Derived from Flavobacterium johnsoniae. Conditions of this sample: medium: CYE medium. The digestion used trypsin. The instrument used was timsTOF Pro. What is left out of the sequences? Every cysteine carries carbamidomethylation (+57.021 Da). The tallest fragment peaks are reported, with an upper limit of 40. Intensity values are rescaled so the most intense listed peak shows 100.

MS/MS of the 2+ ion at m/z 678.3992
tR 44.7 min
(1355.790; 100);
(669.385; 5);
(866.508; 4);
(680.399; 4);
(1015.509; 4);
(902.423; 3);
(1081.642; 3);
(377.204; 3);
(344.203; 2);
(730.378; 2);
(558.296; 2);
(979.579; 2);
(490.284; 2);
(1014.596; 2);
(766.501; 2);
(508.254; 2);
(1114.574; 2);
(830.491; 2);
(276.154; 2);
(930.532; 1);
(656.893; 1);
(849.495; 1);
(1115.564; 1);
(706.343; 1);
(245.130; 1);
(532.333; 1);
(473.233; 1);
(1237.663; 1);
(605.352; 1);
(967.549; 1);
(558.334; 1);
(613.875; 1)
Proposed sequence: ELVGRPLTLTEK - 50%; else EIVGRPLTLTEK - 50%
These differ only by I and L, which have the same mass.
Assignments for the leading candidate: 276.154: y2 | 344.203: y6-NH3++ | 377.204: y3 | 490.284: y4 | 605.352: b11++ | 613.875: y11++ | 669.385: precursor-H2O++ | 849.495: b8-NH3 | 866.508: b8 | 979.579: b9 | 1014.596: y9 | 1355.790: precursor